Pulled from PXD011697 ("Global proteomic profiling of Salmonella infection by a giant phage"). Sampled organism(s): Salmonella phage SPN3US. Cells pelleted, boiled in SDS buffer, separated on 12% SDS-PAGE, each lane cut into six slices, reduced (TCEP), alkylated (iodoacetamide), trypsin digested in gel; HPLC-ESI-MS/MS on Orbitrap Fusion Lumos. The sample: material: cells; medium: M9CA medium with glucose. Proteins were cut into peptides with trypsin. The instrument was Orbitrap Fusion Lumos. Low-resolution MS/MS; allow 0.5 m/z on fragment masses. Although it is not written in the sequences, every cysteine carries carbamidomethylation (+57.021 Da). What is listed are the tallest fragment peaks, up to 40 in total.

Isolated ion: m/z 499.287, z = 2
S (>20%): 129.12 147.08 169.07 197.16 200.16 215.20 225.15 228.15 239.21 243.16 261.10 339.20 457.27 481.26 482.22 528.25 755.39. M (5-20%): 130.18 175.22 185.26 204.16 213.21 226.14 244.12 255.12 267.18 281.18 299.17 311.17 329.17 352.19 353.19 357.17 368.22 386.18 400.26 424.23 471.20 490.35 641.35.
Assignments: 147.08 y1 +K | 261.10 y2 +N | 457.27 y4 +PV | 528.25 y5 +A | 641.35 y6 +L | 755.39 y7 +N | 243.16 b2 +EI | 357.17 b3 +N | 129.12 y1-H2O | 225.15 b2-H2O | 339.20 b3-H2O | 215.20 a2 | 329.17 a3 | 490.35 precursor-H2O++
Candidate sequences:
  EINLAPVNK, 99%
Calculated monoisotopic mass: 996.5604 Da
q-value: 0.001
Precursor neutral mass: 996.559 Da